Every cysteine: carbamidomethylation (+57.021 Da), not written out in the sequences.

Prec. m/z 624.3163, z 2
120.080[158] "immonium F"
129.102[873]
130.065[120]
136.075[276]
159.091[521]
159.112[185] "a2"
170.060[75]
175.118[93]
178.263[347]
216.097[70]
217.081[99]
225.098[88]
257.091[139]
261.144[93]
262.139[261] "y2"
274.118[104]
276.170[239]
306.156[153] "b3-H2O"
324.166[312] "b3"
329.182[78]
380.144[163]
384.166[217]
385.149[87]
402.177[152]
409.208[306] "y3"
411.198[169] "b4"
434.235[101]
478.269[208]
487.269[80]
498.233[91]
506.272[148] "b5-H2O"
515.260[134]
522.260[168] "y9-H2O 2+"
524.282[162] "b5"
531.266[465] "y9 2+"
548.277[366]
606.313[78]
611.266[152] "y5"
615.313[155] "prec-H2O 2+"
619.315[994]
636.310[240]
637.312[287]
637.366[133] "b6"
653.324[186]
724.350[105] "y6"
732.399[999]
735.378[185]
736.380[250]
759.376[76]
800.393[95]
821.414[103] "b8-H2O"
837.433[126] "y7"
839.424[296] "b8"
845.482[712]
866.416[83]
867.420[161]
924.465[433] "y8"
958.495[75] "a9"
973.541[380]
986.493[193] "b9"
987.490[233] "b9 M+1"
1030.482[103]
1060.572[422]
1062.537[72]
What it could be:
* SVHSLISDFKD (confidence 99%)
Formula: C55H86N14O19
Calculated mass: 1246.6194 Da
Precursor mass error: -1.1 ppm
Intensity explained: 31%
Bonds covered: 7 of 10
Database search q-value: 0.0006
Protein match: Syntaxin-binding protein 1 (STXBP1, A0A096P203)
Residues: 83-93
Precursor neutral mass: 1246.618 Da
Cleavage: one end was not made by the enzyme

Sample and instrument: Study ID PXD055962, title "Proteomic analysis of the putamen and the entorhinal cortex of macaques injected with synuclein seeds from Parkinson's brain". Conditions of this sample: organism: Papio (baboon). Peptides were produced with trypsin as the protease. Spectra were recorded on Orbitrap Fusion Lumos using HCD fragmentation.